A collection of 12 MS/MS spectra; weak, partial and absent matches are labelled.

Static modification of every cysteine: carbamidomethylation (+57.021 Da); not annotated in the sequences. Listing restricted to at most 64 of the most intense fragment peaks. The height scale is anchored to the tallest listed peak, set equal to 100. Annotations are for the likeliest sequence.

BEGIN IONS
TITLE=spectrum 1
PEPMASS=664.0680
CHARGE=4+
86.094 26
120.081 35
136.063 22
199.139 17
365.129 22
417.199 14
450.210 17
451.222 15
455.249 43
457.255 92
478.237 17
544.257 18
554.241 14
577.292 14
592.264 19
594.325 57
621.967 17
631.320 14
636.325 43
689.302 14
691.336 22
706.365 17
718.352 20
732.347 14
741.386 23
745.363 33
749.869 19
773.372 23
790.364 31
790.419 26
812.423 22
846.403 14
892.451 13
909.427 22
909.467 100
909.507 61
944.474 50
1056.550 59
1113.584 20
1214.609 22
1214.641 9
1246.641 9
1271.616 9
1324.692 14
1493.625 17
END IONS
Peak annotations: 457.26 y4+; 594.33 y5+ +H; 812.42 y7+ +FA; 909.47 y8+ +P; 455.25 y8++; 1056.55 y9+ +F; 1113.58 y10+ +G; 1214.61 y11+ +T; 1271.62 y12+ +G; 636.33 y12++; 621.97 y18+++; 944.47 b9+; 577.29 y5-NH3+; 892.45 y8-NH3+; 706.37 y14-H3PO4++; 749.87 y15-H3PO4++; 846.40 y16-H2O++; 773.37 b7-NH3+; 365.13 int FCG; 86.09 Imm-L/I; 120.08 Imm-F
Likeliest peptide: VVFCGINPGLSS[Phospho]AGTGFPFAHPANR
Estimated confidence: possible
Could also be: VVFCGINPGLS[Phospho]SAGTGFPFAHPANR [unlikely]
Same sequence; the site is what is uncertain.
Protein's organism: Escherichia coli

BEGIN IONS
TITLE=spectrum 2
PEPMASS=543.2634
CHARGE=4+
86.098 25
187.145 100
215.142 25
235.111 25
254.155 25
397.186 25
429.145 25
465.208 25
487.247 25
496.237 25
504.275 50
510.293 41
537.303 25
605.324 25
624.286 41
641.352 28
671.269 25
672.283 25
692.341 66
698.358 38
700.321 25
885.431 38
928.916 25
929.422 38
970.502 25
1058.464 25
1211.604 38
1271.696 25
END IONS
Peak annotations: 510.29 y4+; 698.36 y6+ +GM; 928.92 y17++; 215.14 b2+ +TI; 187.15 a2+; 86.10 Imm-L/I; 929.42 y17++ iso1
Likeliest peptide: TIVSDGKPQTDNDTGMISYK
Estimated confidence: possible

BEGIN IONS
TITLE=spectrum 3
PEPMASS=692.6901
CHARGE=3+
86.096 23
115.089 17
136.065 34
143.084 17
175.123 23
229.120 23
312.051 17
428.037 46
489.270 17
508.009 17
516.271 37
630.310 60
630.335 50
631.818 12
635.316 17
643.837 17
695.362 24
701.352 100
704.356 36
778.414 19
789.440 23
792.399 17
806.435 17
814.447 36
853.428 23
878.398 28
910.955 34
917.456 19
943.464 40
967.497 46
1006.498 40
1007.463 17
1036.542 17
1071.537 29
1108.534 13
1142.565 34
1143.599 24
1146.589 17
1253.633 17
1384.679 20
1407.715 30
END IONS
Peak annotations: 175.12 y1+ +R; 516.27 y4+ +GFH; 630.31 y5+ +N; 701.35 y6+ +A; 814.45 y7+ +L; 943.46 y8+ +E; 1071.54 y9+ +Q; 1142.57 y10+ +A; 1407.72 y12+ +HQ; 704.36 y12++; 853.43 y15++ +NAI; 910.96 y16++ +D; 967.50 y17++ +I; 143.08 b2+ +AA; 806.44 b8+; 631.82 b12++; 1253.63 y11-NH3+; 695.36 y12-H2O++; 917.46 b9-NH3+; 115.09 a2+; 229.12 int ID; 86.10 Imm-L/I
Likeliest peptide: AAIDNAIHQAQELANGFHR
Estimated confidence: confident
Protein's organism: Escherichia coli

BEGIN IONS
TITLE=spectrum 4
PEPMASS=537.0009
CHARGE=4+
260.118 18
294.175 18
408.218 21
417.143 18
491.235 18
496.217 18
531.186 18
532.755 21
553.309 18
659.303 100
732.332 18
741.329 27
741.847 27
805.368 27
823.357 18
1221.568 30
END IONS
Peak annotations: 659.30 y6+; 741.33 y13++; 805.37 y14++ +Q; 408.22 b3+ +RHN; 1221.57 b10+; 732.33 y13-H2O++; 496.22 int TEHQ
Likeliest peptide: RHNQQPTETEHQPGNEDK
Estimated confidence: probable
Protein's organism: Escherichia coli

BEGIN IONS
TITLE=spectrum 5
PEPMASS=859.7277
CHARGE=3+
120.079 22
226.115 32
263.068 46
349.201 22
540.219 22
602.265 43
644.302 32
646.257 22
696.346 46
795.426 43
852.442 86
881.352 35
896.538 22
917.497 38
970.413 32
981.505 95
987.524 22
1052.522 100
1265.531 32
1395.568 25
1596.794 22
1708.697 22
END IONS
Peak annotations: 349.20 y3+ +TTK; 795.43 y7+; 852.44 y8+ +G; 981.51 y9+ +E; 1052.52 y10+ +A; 1265.53 b11+; 970.41 b9-NH3+; 1708.70 b15-NH3+; 263.07 int DM[Oxidation]
Likeliest peptide: NSQTGNWQAYDM[Oxidation]IAEGVSM[Oxidation]ITTK
Estimated confidence: probable
Protein's organism: Escherichia coli

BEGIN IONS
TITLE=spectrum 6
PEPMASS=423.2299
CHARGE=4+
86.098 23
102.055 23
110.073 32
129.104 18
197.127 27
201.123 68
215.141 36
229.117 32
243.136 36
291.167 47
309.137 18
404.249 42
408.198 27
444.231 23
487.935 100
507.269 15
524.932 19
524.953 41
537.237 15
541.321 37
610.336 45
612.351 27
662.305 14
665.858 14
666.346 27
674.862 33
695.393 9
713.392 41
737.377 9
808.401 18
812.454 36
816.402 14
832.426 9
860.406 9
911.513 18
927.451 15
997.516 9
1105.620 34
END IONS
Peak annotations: 291.17 y3+ +SGK; 404.25 y4+ +I; 612.35 y6+ +AH; 713.39 y7+ +T; 812.45 y8+ +V; 911.51 y9+ +V; 1105.62 y11+ +GH; 610.34 y12++ +N; 674.86 y13++ +E; 487.94 y14+++ +L; 229.12 b2+ +VE; 129.10 y1-H2O+; 695.39 y7-H2O+; 665.86 y13-H2O++; 666.35 y13-NH3++; 201.12 a2+; 215.14 int EL-CO; 243.14 int EL; 408.20 int NGHV; 86.10 Imm-L/I; 102.06 Imm-E; 110.07 Imm-H
Likeliest peptide: VELENGHVVTAHISGK
Estimated confidence: confident
Protein's organism: Escherichia coli

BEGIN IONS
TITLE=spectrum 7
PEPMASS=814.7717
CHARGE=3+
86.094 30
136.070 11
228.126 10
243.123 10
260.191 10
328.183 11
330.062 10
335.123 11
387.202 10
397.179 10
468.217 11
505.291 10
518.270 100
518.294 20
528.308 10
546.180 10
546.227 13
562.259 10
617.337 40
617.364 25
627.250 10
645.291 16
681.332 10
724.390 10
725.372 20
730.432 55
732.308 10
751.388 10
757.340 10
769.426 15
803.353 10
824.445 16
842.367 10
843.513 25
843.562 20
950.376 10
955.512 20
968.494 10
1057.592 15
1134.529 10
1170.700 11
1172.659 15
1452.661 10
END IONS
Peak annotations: 518.27 y5+; 617.34 y6+ +V; 730.43 y7+ +L; 843.51 y8+ +I; 1057.59 y10+ +DV; 387.20 y3-NH3+; 751.39 b8-NH3+; 86.09 Imm-L/I
Likeliest peptide: VALQDAGLSVSDIDDVILVGGQTR picked at isotope +1
Estimated confidence: possible

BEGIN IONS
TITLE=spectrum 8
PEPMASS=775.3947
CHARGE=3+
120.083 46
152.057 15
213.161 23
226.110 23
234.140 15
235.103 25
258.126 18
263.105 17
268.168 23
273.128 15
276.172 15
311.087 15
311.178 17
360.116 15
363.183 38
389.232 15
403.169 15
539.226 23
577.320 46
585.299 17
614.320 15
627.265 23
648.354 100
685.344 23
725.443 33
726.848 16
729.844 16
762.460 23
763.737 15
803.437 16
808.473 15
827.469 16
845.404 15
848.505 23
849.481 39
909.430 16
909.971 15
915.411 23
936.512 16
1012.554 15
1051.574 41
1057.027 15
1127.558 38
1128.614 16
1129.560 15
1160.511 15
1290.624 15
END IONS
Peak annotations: 363.18 y3+ +TDK; 577.32 y5+ +TL; 648.35 y6+ +A; 213.16 b2+ +VL; 725.44 b6+; 1012.55 b9+ +TAD; 1127.56 b10+ +D; 808.47 b7-H2O+; 729.84 b13-H2O++; 120.08 Imm-F
Likeliest peptide: VLVIHYTADDFDSSLATLTDK
Estimated confidence: probable
Protein's organism: Escherichia coli

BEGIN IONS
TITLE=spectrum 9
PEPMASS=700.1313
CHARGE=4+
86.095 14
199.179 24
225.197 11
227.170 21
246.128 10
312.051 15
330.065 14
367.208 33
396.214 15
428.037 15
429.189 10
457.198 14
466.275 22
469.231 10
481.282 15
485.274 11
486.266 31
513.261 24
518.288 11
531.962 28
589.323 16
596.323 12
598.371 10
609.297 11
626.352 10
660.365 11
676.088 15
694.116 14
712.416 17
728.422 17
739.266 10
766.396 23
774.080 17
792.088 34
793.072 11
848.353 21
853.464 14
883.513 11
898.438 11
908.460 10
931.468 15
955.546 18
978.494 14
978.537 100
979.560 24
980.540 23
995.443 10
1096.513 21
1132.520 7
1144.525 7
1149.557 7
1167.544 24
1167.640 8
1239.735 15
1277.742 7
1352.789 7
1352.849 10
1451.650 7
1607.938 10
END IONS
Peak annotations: 486.27 y4+; 955.55 y8+; 1352.79 y12+; 712.42 y13++ +A; 1607.94 y15+ +AL; 883.51 y17++ +SA; 848.35 b8+; 246.13 a2+; 86.10 Imm-L/I
Likeliest peptide: CIVDSSGEALSAALAIGNIELVKPNQK
Estimated confidence: probable
Protein's organism: Escherichia coli

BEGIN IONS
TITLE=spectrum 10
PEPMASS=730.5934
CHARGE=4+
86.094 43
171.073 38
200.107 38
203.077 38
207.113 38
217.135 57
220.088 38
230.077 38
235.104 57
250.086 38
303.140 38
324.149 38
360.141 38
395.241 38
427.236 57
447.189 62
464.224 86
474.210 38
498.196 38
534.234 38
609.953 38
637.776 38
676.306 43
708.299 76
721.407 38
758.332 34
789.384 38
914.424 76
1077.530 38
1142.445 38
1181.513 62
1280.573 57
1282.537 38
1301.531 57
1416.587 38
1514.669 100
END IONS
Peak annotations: 464.22 y4+; 235.10 b2+ +YA; 1301.53 b12+; 708.30 b13++ +N; 1514.67 b14+ +V; 1077.53 b20++; 447.19 y4-NH3+; 207.11 a2+; 86.09 Imm-L/I
Likeliest peptide: YATDDNNHEGALNVIQAVLDNTSPFNS
Estimated confidence: possible

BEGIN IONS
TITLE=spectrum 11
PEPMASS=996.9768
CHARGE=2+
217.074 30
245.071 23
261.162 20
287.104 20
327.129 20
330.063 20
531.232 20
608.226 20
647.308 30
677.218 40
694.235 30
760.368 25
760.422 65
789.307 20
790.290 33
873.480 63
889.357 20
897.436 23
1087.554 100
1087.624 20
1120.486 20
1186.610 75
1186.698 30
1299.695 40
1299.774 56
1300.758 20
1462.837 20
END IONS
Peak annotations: 647.31 y6+; 873.48 y8+ +IL; 1087.55 y10+ +DV; 1186.61 y11+ +V; 1299.70 y12+ +L; 694.24 b6+; 1120.49 b10+; 677.22 b6-NH3+; 789.31 b7-H2O+; 790.29 b7-NH3+; 889.36 b8-NH3+
Likeliest peptide: DEDGNYLVDVILDEAANK
Estimated confidence: probable
Protein's organism: Escherichia coli

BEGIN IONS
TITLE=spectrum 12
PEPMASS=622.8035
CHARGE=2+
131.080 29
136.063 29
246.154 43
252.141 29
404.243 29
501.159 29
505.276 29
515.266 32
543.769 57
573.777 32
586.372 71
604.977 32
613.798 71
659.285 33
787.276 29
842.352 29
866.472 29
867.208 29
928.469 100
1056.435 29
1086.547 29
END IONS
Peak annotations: 246.15 y2+ +AR; 586.37 y5+ +QIV; 928.47 y7+ +Y[Phospho]V; 515.27 y8++ +T; 1086.55 y9+ +G; 543.77 y9++; 131.08 a2+; 613.80 precursor-H2O++
Likeliest peptide: SAGTY[Phospho]VQIVAR
Estimated confidence: confident
Protein's organism: Escherichia coli

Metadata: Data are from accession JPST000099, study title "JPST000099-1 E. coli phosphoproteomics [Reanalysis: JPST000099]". The sample was sourced from Escherichia coli. The proteins had been digested by trypsin. Mass spectrometer: TripleTOF 5600.